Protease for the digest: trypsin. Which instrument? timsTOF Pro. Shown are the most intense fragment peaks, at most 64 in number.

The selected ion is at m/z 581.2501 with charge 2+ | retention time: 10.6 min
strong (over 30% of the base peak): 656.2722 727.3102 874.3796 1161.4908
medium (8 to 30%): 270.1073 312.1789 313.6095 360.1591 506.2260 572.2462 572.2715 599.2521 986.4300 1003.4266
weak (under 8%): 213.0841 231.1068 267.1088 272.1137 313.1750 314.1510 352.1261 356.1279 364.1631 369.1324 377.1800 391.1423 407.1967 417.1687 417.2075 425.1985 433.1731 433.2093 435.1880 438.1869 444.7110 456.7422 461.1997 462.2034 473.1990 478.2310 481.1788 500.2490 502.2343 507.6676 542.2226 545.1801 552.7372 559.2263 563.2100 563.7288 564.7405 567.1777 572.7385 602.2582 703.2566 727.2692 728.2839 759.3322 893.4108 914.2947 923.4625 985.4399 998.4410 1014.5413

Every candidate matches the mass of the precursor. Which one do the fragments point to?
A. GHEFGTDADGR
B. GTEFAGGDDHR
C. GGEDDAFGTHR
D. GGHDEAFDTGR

Chosen: B (GTEFAGGDDHR). Match counts for b and y ions: 1 for A, 11 for B, 3 for C and 1 for D.

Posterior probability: 99%
Labelled peaks: 312.1789: y2 | 542.2226: y4 | 599.2521: y5 | 656.2722: y6 | 727.3102: y7 | 364.1631: y7(2+) | 874.3796: y8 | 1003.4266: y9 | 552.7372: y10(2+) | 435.1880: b4 | 506.2260: b5 | 270.1073: b3-H2O | 417.1687: b4-H2O | 602.2582: b7-H2O | 478.2310: a5 | 572.2462: parent-H2O(2+) | 572.7385: parent-NH3(2+) | 1161.4908: parent